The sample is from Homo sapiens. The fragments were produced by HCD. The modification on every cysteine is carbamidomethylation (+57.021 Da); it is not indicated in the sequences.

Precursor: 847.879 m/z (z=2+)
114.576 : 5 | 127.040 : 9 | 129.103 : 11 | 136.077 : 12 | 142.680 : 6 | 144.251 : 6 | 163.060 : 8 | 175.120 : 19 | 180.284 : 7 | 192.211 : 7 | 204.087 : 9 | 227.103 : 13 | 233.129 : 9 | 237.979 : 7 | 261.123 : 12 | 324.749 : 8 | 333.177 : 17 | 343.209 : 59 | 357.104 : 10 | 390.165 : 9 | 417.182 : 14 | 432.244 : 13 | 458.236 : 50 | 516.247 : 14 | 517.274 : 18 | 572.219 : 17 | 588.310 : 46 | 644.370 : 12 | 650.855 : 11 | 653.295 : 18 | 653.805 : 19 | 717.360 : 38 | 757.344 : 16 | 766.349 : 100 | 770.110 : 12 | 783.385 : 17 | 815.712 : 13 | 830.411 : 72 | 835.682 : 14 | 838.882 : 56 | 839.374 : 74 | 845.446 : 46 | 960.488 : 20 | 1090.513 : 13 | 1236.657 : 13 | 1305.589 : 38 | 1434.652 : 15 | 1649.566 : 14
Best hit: YPESEEDKEAPTGSR, probability 99%
Mods: none
Molecular formula: C70H107N19O30
Source protein: Parathyroid hormone/parathyroid hormone-related peptide receptor (PTH1R, Q03431)
Protein's organism: Homo sapiens
Measured neutral mass: 1693.743 Da
Order not fixed by the main ion series: S4-E6, P11-S14
Annotation: [(766.349, "y14++"), (839.374, "p-NH3++"), (838.882, "p-H2O++"), (845.446, "y8"), (588.310, "y6"), (1305.589, "y12"), (717.360, "y7"), (960.488, "y9"), (175.120, "y1"), (653.295, "y12++"), (517.274, "y5"), (572.219, "internal PESEE"), (757.344, "y14-H2O++"), (1434.652, "y13"), (227.103, "internal PE"), (261.123, "b2"), (136.077, "Imm-Y"), (233.129, "a2"), (390.165, "b3")]